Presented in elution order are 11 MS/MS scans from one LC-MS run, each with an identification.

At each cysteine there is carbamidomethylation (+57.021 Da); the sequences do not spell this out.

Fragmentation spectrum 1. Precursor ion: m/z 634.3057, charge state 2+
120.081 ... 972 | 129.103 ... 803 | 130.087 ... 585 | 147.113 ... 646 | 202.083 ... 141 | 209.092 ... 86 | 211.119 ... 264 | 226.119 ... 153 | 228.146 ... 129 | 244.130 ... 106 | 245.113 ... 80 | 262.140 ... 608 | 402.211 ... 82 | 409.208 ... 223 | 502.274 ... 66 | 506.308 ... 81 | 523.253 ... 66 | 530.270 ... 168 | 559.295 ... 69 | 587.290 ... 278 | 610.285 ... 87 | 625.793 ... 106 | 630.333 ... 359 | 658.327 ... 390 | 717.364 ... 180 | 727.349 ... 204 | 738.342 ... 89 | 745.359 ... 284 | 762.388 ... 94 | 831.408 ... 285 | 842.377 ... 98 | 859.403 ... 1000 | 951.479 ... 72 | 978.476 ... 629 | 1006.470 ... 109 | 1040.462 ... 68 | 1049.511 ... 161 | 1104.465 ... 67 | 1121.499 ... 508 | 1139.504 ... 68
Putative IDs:
  ARSSQGASNFDK: very strong, 99%
From protein: Wings apart-like protein homolog (Wapl, Q65Z40); Order not shown by the fragments: A1-R2
Ion assignments: {"y_1": 147.113, "y_2": 262.140, "y_3": 409.208, "y_4": 523.253, "y_5": 610.285, "y_7": 738.342, "y_10": 1040.462, "b_2": 228.146, "b_4": 402.211, "b_5": 530.270, "b_6": 587.290, "b_7": 658.327, "b_8": 745.359, "b_9": 859.403, "b_10": 1006.470, "b_11": 1121.499, "y_1-H2O": 129.103, "y_1-NH3": 130.087, "y_2-H2O": 244.130, "y_2-NH3": 245.113, "b_2-NH3": 211.119, "b_8-H2O": 727.349, "b_9-NH3": 842.377, "b_11-NH3": 1104.465, "a_5": 502.274, "a_6": 559.295, "a_7": 630.333, "a_8": 717.364, "a_9": 831.408, "a_10": 978.476, "parent-NH3^2": 625.793, "int(SN)": 202.083, "imm(F)": 120.081}

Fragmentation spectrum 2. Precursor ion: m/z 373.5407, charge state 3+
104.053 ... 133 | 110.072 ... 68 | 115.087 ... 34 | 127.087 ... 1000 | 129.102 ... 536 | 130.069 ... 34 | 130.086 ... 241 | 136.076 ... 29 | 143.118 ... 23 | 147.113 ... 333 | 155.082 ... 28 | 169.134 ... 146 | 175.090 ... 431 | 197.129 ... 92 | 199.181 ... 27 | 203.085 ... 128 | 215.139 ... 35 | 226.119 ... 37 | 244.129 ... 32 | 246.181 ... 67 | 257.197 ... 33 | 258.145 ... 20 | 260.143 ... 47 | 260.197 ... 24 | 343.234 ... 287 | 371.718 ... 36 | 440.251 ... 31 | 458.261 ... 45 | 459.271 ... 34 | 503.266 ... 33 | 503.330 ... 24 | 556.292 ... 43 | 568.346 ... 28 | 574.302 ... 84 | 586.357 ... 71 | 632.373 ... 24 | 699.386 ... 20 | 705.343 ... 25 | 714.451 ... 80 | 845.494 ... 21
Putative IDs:
  AMAMKKDPVK: very strong, 99%
From protein: Heterogeneous nuclear ribonucleoprotein A/B (Hnrnpab, Q99020); Order not shown by the fragments: A1-M2
Ion assignments: {"y_1": 147.113, "y_2": 246.181, "y_3": 343.234, "y_4": 458.261, "y_5": 586.357, "y_6": 714.451, "y_7": 845.494, "b_2": 203.085, "y_1-H2O": 129.102, "y_1-NH3": 130.086, "y_4-H2O": 440.251, "y_5-H2O": 568.346, "a_2": 175.090, "int(PV-CO)": 169.134, "int(PV)": 197.129, "int(KD)": 244.129, "int(KK)": 257.197, "int(MK)": 260.143, "int(MKKD)": 503.266, "imm(M)": 104.053}

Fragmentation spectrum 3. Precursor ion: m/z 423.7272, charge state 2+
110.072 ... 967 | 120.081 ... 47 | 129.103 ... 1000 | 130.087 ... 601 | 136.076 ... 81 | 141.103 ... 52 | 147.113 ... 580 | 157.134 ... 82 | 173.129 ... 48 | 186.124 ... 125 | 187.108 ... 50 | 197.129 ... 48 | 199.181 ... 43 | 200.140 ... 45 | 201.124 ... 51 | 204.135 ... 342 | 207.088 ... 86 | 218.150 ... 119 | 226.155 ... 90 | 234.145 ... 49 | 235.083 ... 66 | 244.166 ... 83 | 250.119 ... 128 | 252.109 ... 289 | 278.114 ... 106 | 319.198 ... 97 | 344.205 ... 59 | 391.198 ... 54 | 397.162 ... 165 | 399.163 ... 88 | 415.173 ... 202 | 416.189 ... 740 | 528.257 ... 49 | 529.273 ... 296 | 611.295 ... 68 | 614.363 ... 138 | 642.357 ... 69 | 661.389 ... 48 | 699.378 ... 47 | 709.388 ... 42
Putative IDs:
  HNYLTAK: very strong, 99%
From protein: ATPase family, AAA domain containing 2B (Atad2b, E9Q166); Order not shown by the fragments: none
Ion assignments: {"y_1": 147.113, "y_2": 218.150, "y_3": 319.198, "y_6": 709.388, "b_2": 252.109, "b_3": 415.173, "b_4": 528.257, "y_1-H2O": 129.103, "y_1-NH3": 130.087, "y_2-H2O": 200.140, "y_2-NH3": 201.124, "b_2-NH3": 235.083, "b_3-H2O": 397.162, "b_5-H2O": 611.295, "int(NY-CO)": 250.119, "int(NY)": 278.114, "int(NYL)": 391.198, "imm(H)": 110.072, "imm(Y)": 136.076}

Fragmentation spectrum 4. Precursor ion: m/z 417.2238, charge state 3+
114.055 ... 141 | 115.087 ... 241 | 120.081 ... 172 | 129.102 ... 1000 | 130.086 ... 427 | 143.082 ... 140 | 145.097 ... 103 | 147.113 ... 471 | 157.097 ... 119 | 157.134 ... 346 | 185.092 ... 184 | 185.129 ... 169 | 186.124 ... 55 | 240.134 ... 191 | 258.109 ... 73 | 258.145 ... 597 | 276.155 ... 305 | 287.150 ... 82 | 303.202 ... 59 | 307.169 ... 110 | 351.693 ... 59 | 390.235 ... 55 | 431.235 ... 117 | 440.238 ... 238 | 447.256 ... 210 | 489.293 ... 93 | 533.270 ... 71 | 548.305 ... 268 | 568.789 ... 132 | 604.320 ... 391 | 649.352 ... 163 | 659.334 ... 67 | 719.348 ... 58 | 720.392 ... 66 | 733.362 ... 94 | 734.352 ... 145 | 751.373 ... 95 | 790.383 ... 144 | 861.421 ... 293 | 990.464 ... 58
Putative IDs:
  IAADFRGKDEK: very strong, 99%
From protein: Heat shock protein 105 kDa (Hsph1, Q61699); Order not shown by the fragments: A3-D4, F5-D9
Ion assignments: {"y_1": 147.113, "y_2": 276.155, "y_7^2": 440.238, "y_9^2": 533.270, "y_10^2": 568.789, "b_2": 185.129, "y_1-H2O": 129.102, "y_1-NH3": 130.086, "y_2-H2O": 258.145, "y_7-H2O^2": 431.235, "a_2": 157.134, "int(AAD)": 258.109, "int(FRGK)": 489.293, "imm(F)": 120.081}

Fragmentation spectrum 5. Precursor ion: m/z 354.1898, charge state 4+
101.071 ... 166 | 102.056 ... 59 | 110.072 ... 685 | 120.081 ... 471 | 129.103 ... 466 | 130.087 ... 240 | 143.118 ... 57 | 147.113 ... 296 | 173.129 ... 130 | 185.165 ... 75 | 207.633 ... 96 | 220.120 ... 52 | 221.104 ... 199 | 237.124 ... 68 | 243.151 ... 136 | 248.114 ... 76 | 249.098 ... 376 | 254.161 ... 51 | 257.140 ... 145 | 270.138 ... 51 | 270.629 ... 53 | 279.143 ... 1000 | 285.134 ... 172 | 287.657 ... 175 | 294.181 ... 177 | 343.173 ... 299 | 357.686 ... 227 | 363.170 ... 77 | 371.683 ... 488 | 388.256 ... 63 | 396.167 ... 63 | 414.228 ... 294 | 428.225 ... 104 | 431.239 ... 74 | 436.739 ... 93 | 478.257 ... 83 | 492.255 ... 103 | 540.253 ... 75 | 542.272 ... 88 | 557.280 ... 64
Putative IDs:
  RREDQGLQHFK: very strong, 99%
From protein: Hexokinase HKDC1 (Hkdc1, Q91W97); Order not shown by the fragments: R1-D4
Ion assignments: {"y_1": 147.113, "y_2": 294.181, "y_3": 431.239, "b_4": 557.280, "b_4^2": 279.143, "b_5^2": 343.173, "b_6^2": 371.683, "b_7^2": 428.225, "b_8^2": 492.255, "y_1-H2O": 129.103, "y_1-NH3": 130.087, "y_4-NH3": 542.272, "b_4-NH3": 540.253, "b_4-H2O^2": 270.138, "b_4-NH3^2": 270.629, "b_6-NH3^2": 363.170, "int(HF-CO)": 257.140, "int(HF)": 285.134, "imm(Q)": 101.071, "imm(E)": 102.056, "imm(H)": 110.072, "imm(F)": 120.081}

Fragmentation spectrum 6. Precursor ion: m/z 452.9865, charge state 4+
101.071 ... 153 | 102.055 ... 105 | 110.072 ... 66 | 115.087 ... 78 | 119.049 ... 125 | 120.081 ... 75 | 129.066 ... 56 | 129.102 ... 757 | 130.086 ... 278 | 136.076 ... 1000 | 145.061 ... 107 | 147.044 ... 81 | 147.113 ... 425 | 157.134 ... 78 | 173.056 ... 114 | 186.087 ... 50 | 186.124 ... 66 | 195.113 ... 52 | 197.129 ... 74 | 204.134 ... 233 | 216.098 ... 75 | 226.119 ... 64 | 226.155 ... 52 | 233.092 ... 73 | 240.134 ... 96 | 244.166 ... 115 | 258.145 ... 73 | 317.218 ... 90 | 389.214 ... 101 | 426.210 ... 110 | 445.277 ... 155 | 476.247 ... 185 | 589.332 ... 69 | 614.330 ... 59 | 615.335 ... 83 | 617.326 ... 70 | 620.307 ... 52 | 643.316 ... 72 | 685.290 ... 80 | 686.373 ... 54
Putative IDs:
  YNTRVGDKGTQLSGGQK: strong, 90%
Order not shown by the fragments: Y1-Q11, G14-Q16
Ion assignments: {"y_1": 147.113, "y_4": 389.214, "y_4^2": 195.113, "y_5": 476.247, "y_6": 589.332, "y_1-H2O": 129.102, "y_1-NH3": 130.086, "y_2-NH3": 258.145, "imm(Q)": 101.071, "imm(Y)": 136.076}

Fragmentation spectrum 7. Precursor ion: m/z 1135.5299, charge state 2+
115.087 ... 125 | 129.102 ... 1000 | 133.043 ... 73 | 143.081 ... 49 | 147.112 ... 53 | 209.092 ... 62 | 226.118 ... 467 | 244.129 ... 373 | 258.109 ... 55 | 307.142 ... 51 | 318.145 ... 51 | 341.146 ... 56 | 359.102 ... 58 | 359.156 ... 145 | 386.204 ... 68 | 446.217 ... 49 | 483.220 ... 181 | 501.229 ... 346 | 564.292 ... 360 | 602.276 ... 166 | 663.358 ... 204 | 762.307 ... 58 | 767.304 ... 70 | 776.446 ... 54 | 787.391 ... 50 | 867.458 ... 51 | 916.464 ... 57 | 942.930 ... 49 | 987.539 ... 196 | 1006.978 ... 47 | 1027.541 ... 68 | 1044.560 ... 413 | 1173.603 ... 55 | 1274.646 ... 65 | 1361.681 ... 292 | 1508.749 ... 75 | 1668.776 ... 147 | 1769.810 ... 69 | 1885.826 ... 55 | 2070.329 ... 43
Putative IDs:
  AADKDTCFSTEGPNLVTRCK: very strong, 99%
From protein: Albumin (Alb, P07724); Order not shown by the fragments: P13-N14, T17-R18
Ion assignments: {"y_1": 147.112, "y_2": 307.142, "y_4": 564.292, "y_5": 663.358, "y_6": 776.446, "y_8": 987.539, "y_9": 1044.560, "y_10": 1173.603, "y_11": 1274.646, "y_12": 1361.681, "y_13": 1508.749, "y_14": 1668.776, "y_16^2": 942.930, "y_17^2": 1006.978, "b_2": 143.081, "b_3": 258.109, "b_4": 386.204, "b_5": 501.229, "b_6": 602.276, "b_7": 762.307, "y_1-H2O": 129.102, "y_3-NH3": 446.217, "y_9-NH3": 1027.541, "b_5-H2O": 483.220, "a_2": 115.087, "int(DK)": 244.129, "int(DKD)": 359.156, "imm(C(cam))": 133.043}

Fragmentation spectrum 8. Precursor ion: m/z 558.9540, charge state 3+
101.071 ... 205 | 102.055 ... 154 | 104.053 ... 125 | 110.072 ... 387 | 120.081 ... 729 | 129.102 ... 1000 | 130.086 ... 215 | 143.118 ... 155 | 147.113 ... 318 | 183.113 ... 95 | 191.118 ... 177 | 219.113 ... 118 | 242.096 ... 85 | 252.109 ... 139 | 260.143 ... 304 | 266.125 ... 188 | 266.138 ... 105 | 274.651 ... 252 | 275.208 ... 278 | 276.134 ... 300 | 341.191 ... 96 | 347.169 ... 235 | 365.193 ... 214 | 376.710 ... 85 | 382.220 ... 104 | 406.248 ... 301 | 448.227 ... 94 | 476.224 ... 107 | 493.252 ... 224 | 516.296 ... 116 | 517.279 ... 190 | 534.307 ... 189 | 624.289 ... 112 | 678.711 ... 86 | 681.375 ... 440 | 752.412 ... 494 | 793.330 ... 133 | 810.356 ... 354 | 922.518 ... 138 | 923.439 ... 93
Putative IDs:
  LNHQMEGLAFQMKK: very strong, 99%
From protein: Apolipoprotein A-IV (Apoa4, P06728); Order not shown by the fragments: L1-H3
Ion assignments: {"y_1": 147.113, "y_2": 275.208, "y_3": 406.248, "y_4": 534.307, "y_5": 681.375, "y_5^2": 341.191, "y_6": 752.412, "y_6^2": 376.710, "y_8": 922.518, "b_3": 365.193, "b_4": 493.252, "b_5": 624.289, "b_7": 810.356, "b_8": 923.439, "y_1-H2O": 129.102, "y_1-NH3": 130.086, "y_4-H2O": 516.296, "y_4-NH3": 517.279, "b_4-NH3": 476.224, "b_7-NH3": 793.330, "int(AF-CO)": 191.118, "int(AF)": 219.113, "int(NH)": 252.109, "int(MK)": 260.143, "int(HQ)": 266.125, "int(FQ)": 276.134, "int(AFQ)": 347.169, "imm(Q)": 101.071, "imm(E)": 102.055, "imm(M)": 104.053, "imm(H)": 110.072, "imm(F)": 120.081}

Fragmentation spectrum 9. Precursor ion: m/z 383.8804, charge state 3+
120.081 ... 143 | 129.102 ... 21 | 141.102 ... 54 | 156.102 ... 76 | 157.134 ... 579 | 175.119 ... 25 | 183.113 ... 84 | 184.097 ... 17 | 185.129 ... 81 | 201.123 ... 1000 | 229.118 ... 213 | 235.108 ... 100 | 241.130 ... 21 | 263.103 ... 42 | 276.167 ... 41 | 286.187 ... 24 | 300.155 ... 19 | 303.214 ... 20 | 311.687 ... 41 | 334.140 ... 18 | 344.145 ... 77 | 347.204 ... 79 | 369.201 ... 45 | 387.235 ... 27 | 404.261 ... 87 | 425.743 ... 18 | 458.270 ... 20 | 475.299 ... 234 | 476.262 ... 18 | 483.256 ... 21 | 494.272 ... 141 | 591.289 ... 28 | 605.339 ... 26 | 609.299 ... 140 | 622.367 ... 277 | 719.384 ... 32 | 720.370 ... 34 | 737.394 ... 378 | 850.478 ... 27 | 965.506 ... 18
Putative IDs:
  ALDIDFATRK: very strong, 99%
From protein: Retinol-binding protein 2 (Rbp2, Q08652); Order not shown by the fragments: A1-L2, R9-K10
Ion assignments: {"y_2": 303.214, "y_3": 404.261, "y_4": 475.299, "y_5": 622.367, "y_5^2": 311.687, "y_6": 737.394, "y_6^2": 369.201, "y_7": 850.478, "y_7^2": 425.743, "y_8": 965.506, "y_8^2": 483.256, "b_2": 185.129, "b_3": 300.155, "y_1-H2O": 129.102, "y_2-NH3": 286.187, "y_3-NH3": 387.235, "y_4-NH3": 458.270, "y_5-NH3": 605.339, "y_6-H2O": 719.384, "y_6-NH3": 720.370, "a_2": 157.134, "int(LD-CO)": 201.123, "int(LD)": 229.118, "int(DF-CO)": 235.108, "int(DF)": 263.103, "int(DFA)": 334.140, "int(DID)": 344.145, "int(FATR)": 476.262, "imm(F)": 120.081}

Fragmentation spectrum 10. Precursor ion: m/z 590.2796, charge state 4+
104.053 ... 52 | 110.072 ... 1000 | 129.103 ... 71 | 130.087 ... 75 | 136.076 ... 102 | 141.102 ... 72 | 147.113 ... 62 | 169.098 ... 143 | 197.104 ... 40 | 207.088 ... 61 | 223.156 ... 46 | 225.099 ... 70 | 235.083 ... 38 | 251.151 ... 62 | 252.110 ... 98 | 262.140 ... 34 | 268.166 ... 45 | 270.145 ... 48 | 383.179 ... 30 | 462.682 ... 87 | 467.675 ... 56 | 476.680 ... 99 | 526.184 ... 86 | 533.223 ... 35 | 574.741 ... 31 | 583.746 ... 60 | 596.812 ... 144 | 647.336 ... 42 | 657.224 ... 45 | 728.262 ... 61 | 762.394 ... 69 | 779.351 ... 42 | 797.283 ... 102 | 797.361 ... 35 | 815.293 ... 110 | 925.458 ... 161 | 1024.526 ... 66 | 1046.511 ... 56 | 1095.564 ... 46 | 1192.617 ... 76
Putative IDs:
  HNNCMASHLTPAVYARLCDK: very strong, 99%
From protein: Creatine kinase U-type, mitochondrial (Ckmt1, P30275); Order not shown by the fragments: H1-N2, N3-C4, A15-C18
Ion assignments: {"y_1": 147.113, "y_2": 262.140, "y_6": 762.394, "y_7": 925.458, "y_8": 1024.526, "y_9": 1095.564, "y_10": 1192.617, "y_10^2": 596.812, "y_11^2": 647.336, "b_2": 252.110, "b_4": 526.184, "b_5": 657.224, "b_6": 728.262, "b_7": 815.293, "b_8^2": 476.680, "b_9^2": 533.223, "b_10^2": 583.746, "y_1-H2O": 129.103, "y_1-NH3": 130.087, "b_2-NH3": 235.083, "b_7-H2O": 797.283, "b_8-H2O^2": 467.675, "b_10-H2O^2": 574.741, "int(PA-CO)": 141.102, "int(PA)": 169.098, "int(SH-CO)": 197.104, "int(SH-H2O)": 207.088, "int(HL-CO)": 223.156, "int(SH)": 225.099, "int(HL)": 251.151, "int(PAV)": 268.166, "int(TPA)": 270.145, "imm(M)": 104.053, "imm(H)": 110.072, "imm(Y)": 136.076}

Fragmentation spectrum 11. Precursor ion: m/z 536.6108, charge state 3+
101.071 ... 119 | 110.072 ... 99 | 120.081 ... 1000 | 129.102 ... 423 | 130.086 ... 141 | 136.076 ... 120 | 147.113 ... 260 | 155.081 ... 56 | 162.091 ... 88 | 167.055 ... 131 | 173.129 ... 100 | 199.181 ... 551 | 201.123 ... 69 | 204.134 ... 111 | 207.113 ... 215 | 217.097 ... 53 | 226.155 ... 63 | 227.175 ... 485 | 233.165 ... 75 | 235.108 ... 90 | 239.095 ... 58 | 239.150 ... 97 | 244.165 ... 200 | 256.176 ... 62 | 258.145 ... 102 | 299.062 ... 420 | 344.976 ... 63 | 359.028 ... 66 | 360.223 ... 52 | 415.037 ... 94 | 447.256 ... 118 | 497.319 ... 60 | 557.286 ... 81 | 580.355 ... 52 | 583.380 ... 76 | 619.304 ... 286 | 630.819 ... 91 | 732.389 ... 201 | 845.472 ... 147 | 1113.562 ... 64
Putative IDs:
  FSLFSAAVRESHEK: strong, 90%
From protein: Mitochondrial potassium channel (Ccdc51, Q3URS9); Order not shown by the fragments: F1-S2, S5-S11, H12-E13
Ion assignments: {"y_1": 147.113, "y_3^2": 207.113, "y_10": 1113.562, "y_10^2": 557.286, "y_11^2": 630.819, "b_2": 235.108, "y_1-H2O": 129.102, "y_1-NH3": 130.086, "y_2-H2O": 258.145, "b_2-H2O": 217.097, "imm(H)": 110.072, "imm(F)": 120.081}

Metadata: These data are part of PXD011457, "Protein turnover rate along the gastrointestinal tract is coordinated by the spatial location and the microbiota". The specimen is from Mus musculus. Conditions of this sample: fraction: SAX fraction pH 11. Digestion of the proteins employed trypsin. The technique used to fragment the peptides was HCD.